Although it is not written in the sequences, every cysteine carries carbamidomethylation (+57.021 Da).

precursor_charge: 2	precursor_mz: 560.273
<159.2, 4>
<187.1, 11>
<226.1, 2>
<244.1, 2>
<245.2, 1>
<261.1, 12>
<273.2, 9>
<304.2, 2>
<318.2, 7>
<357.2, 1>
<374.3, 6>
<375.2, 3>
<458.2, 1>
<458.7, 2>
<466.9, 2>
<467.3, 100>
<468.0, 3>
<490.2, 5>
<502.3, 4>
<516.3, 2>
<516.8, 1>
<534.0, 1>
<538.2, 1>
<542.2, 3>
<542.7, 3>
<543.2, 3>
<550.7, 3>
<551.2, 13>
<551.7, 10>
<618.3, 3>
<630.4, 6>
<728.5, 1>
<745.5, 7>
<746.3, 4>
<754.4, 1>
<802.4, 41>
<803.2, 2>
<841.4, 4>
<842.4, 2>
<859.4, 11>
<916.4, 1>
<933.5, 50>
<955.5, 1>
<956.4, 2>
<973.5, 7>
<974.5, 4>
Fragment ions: 261.1 -> y2 +NK; 374.3 -> y3 +L; 502.3 -> y4 +Q; 630.4 -> y5 +Q; 745.5 -> y6 +D; 802.4 -> y7 +G; 933.5 -> y8 +M; 467.3 -> y8++; 187.1 -> b2 +SV; 318.2 -> b3 +M; 375.2 -> b4 +G; 490.2 -> b5 +D; 618.3 -> b6 +Q; 746.3 -> b7 +Q; 859.4 -> b8 +L; 973.5 -> b9 +N; 841.4 -> b8-H2O; 956.4 -> b9-NH3; 159.2 -> a2; 551.2 -> parent-H2O++; 803.2 -> y7 M+1; 974.5 -> b9 M+1
Likeliest peptide: SVMGDQQLNK
Estimated confidence: firm, 99%
PTMs: none
Molecular formula: C45H78N14O17S
Monoisotopic mass: 1118.5390 Da
Backbone bonds with an ion: 8 of 9
From protein: EF-hand domain-containing protein (AB1Y20_003439, A0AB34JBP1)
Species: Prymnesium parvum
Order not fixed by the main ion series: S1-V2

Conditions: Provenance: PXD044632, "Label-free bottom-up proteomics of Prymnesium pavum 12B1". The sample under study is from Prymnesium parvum. Proteolysis: trypsin. MS instrument: Orbitrap Fusion | fragmentation: CID. Expect fragment mass errors of up to 0.5 m/z.